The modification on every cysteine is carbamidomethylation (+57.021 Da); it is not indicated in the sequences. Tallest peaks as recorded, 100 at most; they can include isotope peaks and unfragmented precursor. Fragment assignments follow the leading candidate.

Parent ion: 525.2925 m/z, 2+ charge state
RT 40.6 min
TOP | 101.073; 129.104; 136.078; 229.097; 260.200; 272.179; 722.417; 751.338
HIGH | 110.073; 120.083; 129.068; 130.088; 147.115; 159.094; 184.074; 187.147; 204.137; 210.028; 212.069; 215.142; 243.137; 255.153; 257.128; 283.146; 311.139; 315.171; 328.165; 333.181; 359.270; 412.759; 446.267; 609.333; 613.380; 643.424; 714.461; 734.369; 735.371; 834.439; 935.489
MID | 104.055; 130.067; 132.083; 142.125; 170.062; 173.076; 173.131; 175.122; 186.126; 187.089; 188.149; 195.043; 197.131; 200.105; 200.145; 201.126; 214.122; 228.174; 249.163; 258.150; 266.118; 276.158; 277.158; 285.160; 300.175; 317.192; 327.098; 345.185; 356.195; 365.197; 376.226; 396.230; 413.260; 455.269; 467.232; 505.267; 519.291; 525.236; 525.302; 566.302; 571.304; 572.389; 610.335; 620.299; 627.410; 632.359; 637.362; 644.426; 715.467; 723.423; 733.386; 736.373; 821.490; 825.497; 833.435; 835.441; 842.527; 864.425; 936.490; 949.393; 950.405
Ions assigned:
m/z 129.104: y1-H2O
m/z 229.097: b2
m/z 722.417: y6
m/z 136.078: Y immonium
m/z 609.333: y5
m/z 147.115: y1
m/z 328.165: b3
m/z 333.181: y3
m/z 204.137: y2
m/z 446.267: y4
m/z 130.088: y1-NH3
m/z 212.069: b2-NH3
m/z 311.139: b3-NH3
m/z 315.171: y3-H2O
m/z 821.490: y7
m/z 723.423: y6 13C
m/z 186.126: y2-H2O
m/z 519.291: int. LYIE
m/z 610.335: y5 13C
Potential peptides: {"NNVLYIEGK": "99%"}
Monoisotopic mass: 1048.5553 Da
Error: +14.4 ppm
Bond coverage: 7 of 8
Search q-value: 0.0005
Protein: DNA polymerase III subunit alpha (CKN69_10565, A0A7Z8CY54)
Residues: 1000-1008
Measured neutral mass: 1048.570 Da
Residues whose order the peaks leave open: none
Probable second peptide in the scan: WIMDETQK [z=2] - b2 300.175, y3 376.226, y4 505.267, y5 620.299, y6 751.338, y7 864.425

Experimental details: Sample details: material: bacterial cells; medium: meat simulation medium; time: exponential growth phase. The digesting enzyme was trypsin. The fragmentation method was HCD, and the measurements were made on Q Exactive HF-X.